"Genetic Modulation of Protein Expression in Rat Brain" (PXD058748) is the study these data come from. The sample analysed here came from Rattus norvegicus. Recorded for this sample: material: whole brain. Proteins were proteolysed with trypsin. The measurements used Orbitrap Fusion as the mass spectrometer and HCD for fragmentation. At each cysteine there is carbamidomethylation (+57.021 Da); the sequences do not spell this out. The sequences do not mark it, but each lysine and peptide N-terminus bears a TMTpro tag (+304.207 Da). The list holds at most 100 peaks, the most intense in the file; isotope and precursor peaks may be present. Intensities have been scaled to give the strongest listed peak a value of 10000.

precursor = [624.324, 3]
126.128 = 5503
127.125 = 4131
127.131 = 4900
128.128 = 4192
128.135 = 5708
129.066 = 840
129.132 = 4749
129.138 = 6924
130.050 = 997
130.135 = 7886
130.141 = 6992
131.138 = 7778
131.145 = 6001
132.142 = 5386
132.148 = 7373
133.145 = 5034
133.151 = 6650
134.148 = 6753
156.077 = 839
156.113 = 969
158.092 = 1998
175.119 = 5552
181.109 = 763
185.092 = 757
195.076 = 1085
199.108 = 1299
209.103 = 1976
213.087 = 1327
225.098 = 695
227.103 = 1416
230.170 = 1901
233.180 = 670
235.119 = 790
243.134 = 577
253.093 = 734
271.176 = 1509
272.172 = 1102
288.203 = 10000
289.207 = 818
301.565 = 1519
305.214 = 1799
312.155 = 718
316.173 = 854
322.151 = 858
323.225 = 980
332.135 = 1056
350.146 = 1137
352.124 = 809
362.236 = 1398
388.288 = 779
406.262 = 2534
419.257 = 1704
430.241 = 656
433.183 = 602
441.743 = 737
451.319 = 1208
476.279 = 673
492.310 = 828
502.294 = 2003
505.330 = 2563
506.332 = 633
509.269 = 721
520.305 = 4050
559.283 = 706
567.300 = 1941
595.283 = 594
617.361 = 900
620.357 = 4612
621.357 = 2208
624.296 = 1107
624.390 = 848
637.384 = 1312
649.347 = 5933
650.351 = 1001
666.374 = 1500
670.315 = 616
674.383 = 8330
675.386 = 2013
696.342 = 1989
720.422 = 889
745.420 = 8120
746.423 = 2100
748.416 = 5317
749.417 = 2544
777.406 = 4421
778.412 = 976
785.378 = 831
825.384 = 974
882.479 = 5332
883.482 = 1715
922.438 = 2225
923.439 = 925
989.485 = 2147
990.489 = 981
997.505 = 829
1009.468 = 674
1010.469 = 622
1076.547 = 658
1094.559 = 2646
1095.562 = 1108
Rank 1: GGTEQPDHAGSLELR
Confidence: 0.99
Alternatives: n/a
Modified residues: only the fixed ones; Elemental formula: C72[13C]7H128N22[15N]2O28; Calculated monoisotopic mass: 1869.9505 Da; Protein: Arf-GAP with Rho-GAP domain, ANK repeat and PH domain-containing protein 1 (Arap1, A0A8I6AQA1)
Fragment assignments:
- 126.128: tag reporter
- 127.125: tag reporter
- 127.131: tag reporter
- 128.128: tag reporter
- 128.135: tag reporter
- 129.066: int AG
- 129.132: tag reporter
- 129.138: tag reporter
- 130.135: tag reporter
- 130.141: tag reporter
- 131.138: tag reporter
- 131.145: tag reporter
- 132.142: tag reporter
- 132.148: tag reporter
- 133.145: tag reporter
- 133.151: tag reporter
- 134.148: tag reporter
- 158.092: y1-NH3
- 175.119: y1
- 181.109: int HA-CO
- 185.092: int PD-CO
- 209.103: int HA
- 213.087: int PD
- 225.098: int DH-CO
- 243.134: int LE
- 253.093: int DH
- 271.176: y2-NH3
- 288.203: y2
- 289.207: y2 M+1
- 305.214: tag ion
- 350.146: int PDH
- 362.236: b1
- 419.257: b2
- 441.743: y8^2
- 492.310: a3
- 502.294: b3-H2O
- 520.305: b3
- 617.361: y5
- 621.357: a4
- 649.347: b4
- 650.351: b4 M+1
- 674.383: y6
- 675.386: y6 M+1
- 745.420: y7
- 746.423: y7 M+1
- 777.406: b5
- 778.412: b5 M+1
- 882.479: y8
- 883.482: y8 M+1
- 989.485: b7
- 990.489: b7 M+1
- 997.505: y9
- 1076.547: y10-H2O
- 1094.559: y10
- 1095.562: y10 M+1